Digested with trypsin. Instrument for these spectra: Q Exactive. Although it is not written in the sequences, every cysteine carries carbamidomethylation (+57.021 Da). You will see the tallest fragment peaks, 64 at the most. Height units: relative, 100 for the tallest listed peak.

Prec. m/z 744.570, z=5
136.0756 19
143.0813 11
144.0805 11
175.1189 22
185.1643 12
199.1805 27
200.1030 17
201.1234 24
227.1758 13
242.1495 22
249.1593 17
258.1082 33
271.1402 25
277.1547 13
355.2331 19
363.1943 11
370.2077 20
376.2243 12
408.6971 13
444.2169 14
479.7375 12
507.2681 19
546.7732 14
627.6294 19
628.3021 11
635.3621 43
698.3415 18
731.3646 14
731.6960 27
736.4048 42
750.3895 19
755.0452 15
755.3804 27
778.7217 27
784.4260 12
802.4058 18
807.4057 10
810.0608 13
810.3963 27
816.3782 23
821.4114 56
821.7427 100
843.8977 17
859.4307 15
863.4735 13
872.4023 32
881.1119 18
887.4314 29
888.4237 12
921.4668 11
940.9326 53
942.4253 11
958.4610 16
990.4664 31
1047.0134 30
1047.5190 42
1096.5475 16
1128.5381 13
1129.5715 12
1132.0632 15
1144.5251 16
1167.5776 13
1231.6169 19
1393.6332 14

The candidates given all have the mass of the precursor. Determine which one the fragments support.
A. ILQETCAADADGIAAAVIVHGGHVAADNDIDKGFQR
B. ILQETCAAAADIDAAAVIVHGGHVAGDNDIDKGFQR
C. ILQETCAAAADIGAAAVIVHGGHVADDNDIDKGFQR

C; ILQETCAAAADIGAAAVIVHGGHVADDNDIDKGFQR. Totals of matched b and y ions: 11 for A, 15 for B and 29 for C.

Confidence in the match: 99%
Fragment annotation: 175.12 y1 +R | 507.27 y4 +GFQ | 635.36 y5 +K | 750.39 y6 +D | 863.47 y7 +I | 546.77 y9²⁺ +ND | 1393.63 y12 +ADD | 843.90 y15²⁺ +GHV | 872.40 y16²⁺ +G | 940.93 y17²⁺ +H | 627.63 y17³⁺ | 990.47 y18²⁺ +V | 1047.01 y19²⁺ +I | 698.34 y19³⁺ | 1096.55 y20²⁺ +V | 731.36 y20³⁺ | 1132.06 y21²⁺ +A | 755.05 y21³⁺ | 1167.58 y22²⁺ +A | 778.72 y22³⁺ | 802.41 y23³⁺ +A | 1231.62 y24²⁺ +G | 821.41 y24³⁺ | 227.18 b2 +IL | 355.23 b3 +Q | 816.38 b7 | 887.43 b8 +A | 958.46 b9 +A | 1144.53 b11 +AD | 199.18 a2 | 859.43 a8 | 143.08 int. AA | 200.10 int. GAA | 242.15 int. LQ | 258.11 int. QE | 271.14 int. GAAA | 731.70 y20³⁺+i | 755.38 y21³⁺+i | 821.74 y24³⁺+i | 888.42 b8+i | 1047.52 y19²⁺+i